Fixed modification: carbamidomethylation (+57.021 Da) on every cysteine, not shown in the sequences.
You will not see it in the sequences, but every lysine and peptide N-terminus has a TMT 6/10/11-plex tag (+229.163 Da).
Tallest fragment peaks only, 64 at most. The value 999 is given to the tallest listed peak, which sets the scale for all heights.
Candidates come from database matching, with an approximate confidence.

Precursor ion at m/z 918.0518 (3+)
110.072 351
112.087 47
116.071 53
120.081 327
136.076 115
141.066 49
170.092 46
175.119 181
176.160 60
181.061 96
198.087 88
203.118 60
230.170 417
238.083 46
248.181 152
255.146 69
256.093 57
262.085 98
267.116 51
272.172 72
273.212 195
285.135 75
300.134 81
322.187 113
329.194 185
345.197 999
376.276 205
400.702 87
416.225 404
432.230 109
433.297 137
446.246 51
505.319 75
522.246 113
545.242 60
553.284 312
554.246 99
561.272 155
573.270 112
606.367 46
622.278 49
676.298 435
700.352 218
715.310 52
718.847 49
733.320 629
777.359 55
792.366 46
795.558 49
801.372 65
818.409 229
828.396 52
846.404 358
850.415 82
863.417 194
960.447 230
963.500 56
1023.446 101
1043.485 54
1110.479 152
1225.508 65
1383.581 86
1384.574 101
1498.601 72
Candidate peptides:
#1 N[+0.9840]SEDGLNM[+15.9949]FDGTDSCYFHSGPR 99%
Chemical formula: C112[13C]4H167N30[15N]O43S2
Precursor error: -1.6 ppm
Intensity explained: 73%
Backbone bonds with an ion: 19 of 21
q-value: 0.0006
Measured neutral mass: 2751.134 Da
Order not shown by the fragments: M8-F9, G11-T12
Peak labels: Imm-H = 110.072 | Imm-R-NH3 = 112.087 | Imm-F = 120.081 | Imm-Y = 136.076 | y1 = 175.119 | tag ion = 230.170 | y2-NH3 = 255.146 | internal NM[+15.9949] = 262.085 | y2 = 272.172 | internal FH = 285.135 | y3 = 329.194 | b1 = 345.197 | y4 = 416.225 | b2 = 432.230 | y5 = 553.284 | b3 = 561.272 | b4 = 676.298 | y6 = 700.352 | b5-H2O = 715.310 | b5 = 733.320 | a6 = 818.409 | b6-H2O = 828.396 | b6 = 846.404 | y7 = 863.417 | b7 = 960.447 | y8 = 1023.446 | b8-CH4SO = 1043.485 | y9 = 1110.479 | y10 = 1225.508 | y12 = 1383.581 | y12 isotope = 1384.574 | y13 = 1498.601

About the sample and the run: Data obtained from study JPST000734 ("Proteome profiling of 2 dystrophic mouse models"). Sample species: Mus musculus. Conditions of this sample: strain: C57BL/6 background; material: tibialis anterior muscle; health: mixed: healthy and Duchenne muscular dystrophy models; time: 16 weeks of age; multiplexed genotypes: wild type, mdx, mdx52 (3 mice each); fraction: IEF fraction 07. The proteins were cleaved with trypsin. These are HCD spectra acquired on Q Exactive.